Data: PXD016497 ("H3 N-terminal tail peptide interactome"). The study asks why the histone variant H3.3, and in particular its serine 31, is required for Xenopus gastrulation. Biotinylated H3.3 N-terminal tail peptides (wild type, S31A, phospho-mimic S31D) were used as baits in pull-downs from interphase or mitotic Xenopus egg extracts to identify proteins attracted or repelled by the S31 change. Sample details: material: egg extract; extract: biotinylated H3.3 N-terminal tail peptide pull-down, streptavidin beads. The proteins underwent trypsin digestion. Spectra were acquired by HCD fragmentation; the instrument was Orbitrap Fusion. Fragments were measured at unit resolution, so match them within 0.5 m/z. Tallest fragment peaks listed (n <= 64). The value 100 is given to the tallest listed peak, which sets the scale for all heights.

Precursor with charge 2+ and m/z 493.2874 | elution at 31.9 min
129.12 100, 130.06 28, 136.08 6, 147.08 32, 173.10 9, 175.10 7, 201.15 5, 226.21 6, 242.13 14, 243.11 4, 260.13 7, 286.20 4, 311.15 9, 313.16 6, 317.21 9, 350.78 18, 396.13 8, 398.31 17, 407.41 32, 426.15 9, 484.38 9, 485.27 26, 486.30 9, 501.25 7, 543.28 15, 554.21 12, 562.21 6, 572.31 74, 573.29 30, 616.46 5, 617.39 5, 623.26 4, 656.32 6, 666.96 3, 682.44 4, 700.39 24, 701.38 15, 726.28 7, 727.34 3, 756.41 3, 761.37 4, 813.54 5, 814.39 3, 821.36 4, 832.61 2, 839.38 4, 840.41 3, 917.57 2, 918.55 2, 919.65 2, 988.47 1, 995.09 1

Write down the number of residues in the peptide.
A total of 10 residues.

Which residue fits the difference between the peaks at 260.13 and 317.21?
For a gap of 57.08, the match is glycine (G), with residue mass 57.02.

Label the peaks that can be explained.
y1-H2O 129.12
y6 572.31
y1 147.08
y8 2+ 407.41
y6 iso1 573.29
y5 485.27
y7 700.39
y7 2+ 350.78
y8-H2O 2+ 398.31
y2-H2O 242.13
y6-H2O 554.21
b2 173.10
y5 iso1 486.30
p-H2O 2+ 484.38
y3 317.21
b4-H2O 396.13
b5 501.25
y2 260.13
b8 726.28
y8 813.54
b3 286.20
y7-H2O 682.44
b9-H2O 821.36
b9 839.38
b8 iso1 727.34
y8 iso1 814.39

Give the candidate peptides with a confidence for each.
GDLKSPAGLK - 0.99

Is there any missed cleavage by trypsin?
It contains 1, located after K4.

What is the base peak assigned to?
The ion observed at m/z 129.12 is y1-H2O. It represents the last residue (K), charge 1+ after loss of water.

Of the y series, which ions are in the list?
y1, y2, y3, y5, y6, y7 and y8.

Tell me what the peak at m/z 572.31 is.
m/z 572.31 represents y6, namely the last 6 residues (SPAGLK), charge 1+.